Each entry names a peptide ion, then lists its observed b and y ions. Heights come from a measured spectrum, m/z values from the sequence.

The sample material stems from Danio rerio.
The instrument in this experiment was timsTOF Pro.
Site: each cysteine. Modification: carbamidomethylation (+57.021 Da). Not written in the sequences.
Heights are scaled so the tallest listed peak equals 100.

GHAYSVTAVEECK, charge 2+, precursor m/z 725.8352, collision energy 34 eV
m/z=195.09; ab=49; id=b2
m/z=266.12; ab=84; id=b3
m/z=307.14; ab=100; id=y2
m/z=429.19; ab=63; id=b4
m/z=436.19; ab=59; id=y3
m/z=516.22; ab=46; id=b5
m/z=565.23; ab=72; id=y4
m/z=615.29; ab=64; id=b6
m/z=664.30; ab=24; id=y5
m/z=716.34; ab=39; id=b7
m/z=735.33; ab=64; id=y6
m/z=787.37; ab=29; id=b8
m/z=836.38; ab=69; id=y7
m/z=886.44; ab=36; id=b9
m/z=935.45; ab=43; id=y8
m/z=1015.48; ab=28; id=b10
m/z=1022.48; ab=27; id=y9
m/z=1144.53; ab=17; id=b11
m/z=1185.55; ab=36; id=y10
m/z=1256.58; ab=30; id=y11

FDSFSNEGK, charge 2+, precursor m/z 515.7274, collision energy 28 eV
m/z=204.13; ab=5; id=y2
m/z=263.10; ab=19; id=b2
m/z=333.18; ab=11; id=y3
m/z=350.13; ab=3; id=b3
m/z=447.22; ab=16; id=y4
m/z=497.20; ab=7; id=b4
m/z=534.25; ab=82; id=y5
m/z=584.24; ab=8; id=b5
m/z=681.32; ab=24; id=y6
m/z=698.28; ab=11; id=b6
m/z=768.35; ab=100; id=y7
m/z=827.32; ab=5; id=b7
m/z=883.38; ab=72; id=y8

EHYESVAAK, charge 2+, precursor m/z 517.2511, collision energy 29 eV
m/z=218.15; ab=57; id=y2
m/z=267.11; ab=64; id=b2
m/z=289.19; ab=52; id=y3
m/z=388.26; ab=8; id=y4
m/z=430.17; ab=38; id=b3
m/z=475.29; ab=60; id=y5
m/z=559.21; ab=43; id=b4
m/z=604.33; ab=52; id=y6
m/z=646.25; ab=51; id=b5
m/z=745.32; ab=17; id=b6
m/z=767.39; ab=100; id=y7
m/z=816.35; ab=7; id=b7
m/z=887.39; ab=8; id=b8
m/z=904.45; ab=13; id=y8

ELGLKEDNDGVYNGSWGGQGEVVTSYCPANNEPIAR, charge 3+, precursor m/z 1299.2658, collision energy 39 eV
m/z=413.24; ab=38; id=b4
m/z=456.29; ab=100; id=y4
m/z=541.33; ab=29; id=b5
m/z=571.27; ab=39; id=y10++
m/z=585.34; ab=17; id=y5
m/z=699.38; ab=60; id=y6
m/z=785.40; ab=35; id=b7
m/z=813.42; ab=47; id=y7
m/z=938.95; ab=52; id=y17++
m/z=981.51; ab=38; id=y9
m/z=1014.47; ab=22; id=b9
m/z=1060.00; ab=16; id=y20++
m/z=1071.50; ab=38; id=b10
m/z=1141.54; ab=32; id=y10
m/z=1153.02; ab=8; id=b22++
m/z=1153.04; ab=35; id=y21++
m/z=1202.56; ab=22; id=b23++
m/z=1225.06; ab=9; id=y23++
m/z=1296.60; ab=18; id=b25++
m/z=1304.61; ab=27; id=y11
m/z=1391.64; ab=8; id=y12
m/z=1492.68; ab=8; id=y13
m/z=1591.75; ab=45; id=y14

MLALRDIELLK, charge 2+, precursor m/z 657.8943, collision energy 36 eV
m/z=373.28; ab=96; id=y3
m/z=429.25; ab=91; id=b4
m/z=585.35; ab=16; id=b5
m/z=615.41; ab=93; id=y5
m/z=700.38; ab=16; id=b6
m/z=730.43; ab=68; id=y6
m/z=813.47; ab=38; id=b7
m/z=942.51; ab=100; id=b8
m/z=999.62; ab=50; id=y8
m/z=1055.59; ab=91; id=b9
m/z=1168.68; ab=20; id=b10

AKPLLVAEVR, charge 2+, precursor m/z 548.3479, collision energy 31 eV
m/z=274.19; ab=2; id=y2
m/z=297.19; ab=1; id=b3
m/z=403.23; ab=1; id=y3
m/z=410.28; ab=1; id=b4
m/z=474.27; ab=14; id=y4
m/z=523.36; ab=1; id=b5
m/z=573.34; ab=24; id=y5
m/z=622.43; ab=3; id=b6
m/z=686.42; ab=37; id=y6
m/z=693.47; ab=2; id=b7
m/z=799.50; ab=33; id=y7
m/z=822.51; ab=1; id=b8
m/z=896.56; ab=100; id=y8
m/z=1024.65; ab=2; id=y9